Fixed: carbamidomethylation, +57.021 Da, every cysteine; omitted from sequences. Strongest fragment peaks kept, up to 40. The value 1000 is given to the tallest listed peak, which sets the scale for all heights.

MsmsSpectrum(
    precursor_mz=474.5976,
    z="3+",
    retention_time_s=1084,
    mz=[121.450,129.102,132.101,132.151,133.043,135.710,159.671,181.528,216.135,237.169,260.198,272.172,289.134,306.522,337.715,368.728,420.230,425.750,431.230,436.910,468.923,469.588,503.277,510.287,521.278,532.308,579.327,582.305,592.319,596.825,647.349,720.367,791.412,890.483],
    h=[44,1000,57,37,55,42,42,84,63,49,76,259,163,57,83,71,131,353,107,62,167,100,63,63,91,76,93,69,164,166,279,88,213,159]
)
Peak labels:
- y1, 132.101
- y2, 260.198
- y3, 420.230
- y4, 521.278
- y5, 592.319
- y6, 720.367
- y7, 791.412
- y8, 890.483
- y11++, 596.825
- y12++, 647.349
- b5, 532.308
- precursor-NH3+++, 468.923
- imm C(cam), 133.043
Peptide: KTSSKVAQATCKL
Certainty: 0.99
Molecular formula: C59H108N18O20S | Calculated monoisotopic mass: 1420.7708 Da | Intensity explained: 37% | Backbone bonds with an ion: 10 of 12 | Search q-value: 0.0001 | Source protein: Hydroxymethylglutaryl-CoA lyase, mitochondrial (HMGCL, P35914) | Location: 313-325 | Protein's organism: Homo sapiens

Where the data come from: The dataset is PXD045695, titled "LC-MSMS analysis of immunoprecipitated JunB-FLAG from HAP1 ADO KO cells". Source organism: Homo sapiens. Proteins were digested with trypsin. MS instrument: Orbitrap Eclipse | fragmentation: HCD.